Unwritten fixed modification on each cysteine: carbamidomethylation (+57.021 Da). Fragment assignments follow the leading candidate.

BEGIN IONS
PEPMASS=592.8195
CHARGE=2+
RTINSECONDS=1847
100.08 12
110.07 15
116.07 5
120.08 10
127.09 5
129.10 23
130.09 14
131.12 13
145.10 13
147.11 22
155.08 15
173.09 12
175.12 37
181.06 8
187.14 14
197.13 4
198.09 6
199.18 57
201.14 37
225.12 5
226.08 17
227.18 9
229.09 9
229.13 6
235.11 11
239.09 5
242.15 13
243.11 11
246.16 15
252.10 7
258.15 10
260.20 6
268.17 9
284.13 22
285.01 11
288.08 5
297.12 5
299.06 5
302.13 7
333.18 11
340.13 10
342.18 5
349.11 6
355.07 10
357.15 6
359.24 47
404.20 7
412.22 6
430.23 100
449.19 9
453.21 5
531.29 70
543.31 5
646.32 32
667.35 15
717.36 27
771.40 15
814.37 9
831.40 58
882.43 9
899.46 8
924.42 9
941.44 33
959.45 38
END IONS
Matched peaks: [(129.10, "y(1)-18"), (130.09, "y(1)-17"), (145.10, "a(2)"), (147.11, "y(1)"), (155.08, "b(2)-18"), (173.09, "b(2)"), (258.15, "y(2)-18"), (268.17, "b(3)-18"), (284.13, "internal PGE"), (333.18, "y(3)"), (342.18, "internal NNL"), (357.15, "internal QNN"), (412.22, "y(4)-18"), (430.23, "y(4)"), (543.31, "y(5)"), (771.40, "y(7)"), (882.43, "y(8)-17"), (899.46, "y(8)")]
Proposed peptide: ATLQNNLPGEK (99%)
Chemical formula: C50H85N15O18
Precursor error: +4.0 ppm
Intensity explained: 29%
Backbone bonds with an ion: 7 of 10
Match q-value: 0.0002
Measured neutral mass: 1183.624 Da
Probably mixed in: LIQNADGDIAR (2+, m/z 593.32): y(1) 175.12, b(2) 227.18, y(2) 246.16, y(3) 359.24, y(5) 531.29, y(6) 646.32, y(7) 717.36, y(8) 831.40, y(9) 959.45

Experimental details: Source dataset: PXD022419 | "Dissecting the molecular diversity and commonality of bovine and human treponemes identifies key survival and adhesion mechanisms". Recorded for this sample: organism: Treponema sp. T19; material: cell pellet. The digest was prepared with trypsin. Mass spectrometer used: Q Exactive.